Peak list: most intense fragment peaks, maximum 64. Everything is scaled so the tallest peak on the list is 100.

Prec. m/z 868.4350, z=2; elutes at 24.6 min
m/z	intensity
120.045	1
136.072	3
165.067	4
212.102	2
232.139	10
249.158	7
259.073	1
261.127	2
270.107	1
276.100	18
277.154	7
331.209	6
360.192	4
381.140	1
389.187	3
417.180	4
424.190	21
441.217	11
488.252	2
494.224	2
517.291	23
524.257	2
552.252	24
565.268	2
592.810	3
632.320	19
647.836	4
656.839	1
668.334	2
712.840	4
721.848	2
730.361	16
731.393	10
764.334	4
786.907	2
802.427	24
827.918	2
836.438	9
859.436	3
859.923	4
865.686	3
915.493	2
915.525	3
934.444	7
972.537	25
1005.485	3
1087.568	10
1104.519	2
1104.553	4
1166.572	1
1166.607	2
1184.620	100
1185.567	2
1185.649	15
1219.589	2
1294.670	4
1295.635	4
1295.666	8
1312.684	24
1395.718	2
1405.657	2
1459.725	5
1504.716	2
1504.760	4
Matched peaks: 232.139 is y2, 331.209 is y3, 517.291 is y4, 632.320 is y5, 731.393 is y6, 802.427 is y7, 915.493 is y8, 972.537 is y9, 1087.568 is y10, 1184.620 is y11, 592.810 is y11^2+, 1312.684 is y12, 656.839 is y12^2+, 1459.725 is y13, 730.361 is y13^2+, 786.907 is y14^2+, 277.154 is b2, 424.190 is b3, 552.252 is b4, 764.334 is b6, 934.444 is b8, 1005.485 is b9, 1104.553 is b10, 1219.589 is b11, 1405.657 is b12, 1504.716 is b13, 1166.607 is y11-18, 1294.670 is y12-18, 1295.635 is y12-17, 647.836 is y12-18^2+, 1395.718 is y13-64, 721.848 is y13-17^2+, 360.192 is b3-64, 488.252 is b4-64, 249.158 is a2, 524.257 is a4, 836.438 is parent-64^2+, 859.436 is parent-18^2+, 859.923 is parent-17^2+, 261.127 is internal-LM(+15.99), 389.187 is internal-LM(+15.99)Q
Shortlist:
1. YLM(+15.99)QPDGLAVDWVGR, probability 99%
PTMs: oxidation on M3 | Chemical formula: C78H118N20O23S | Error: +8.9 ppm | Explained intensity: 81% | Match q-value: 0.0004 | Order taken from the database: G14-R15

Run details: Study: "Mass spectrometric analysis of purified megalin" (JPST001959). The biological source of the sample is Rattus rattus. Sample conditions: extract: purified megalin with co-purified proteins. Digestion of the proteins employed trypsin. The mass spectrometer was TripleTOF 5600.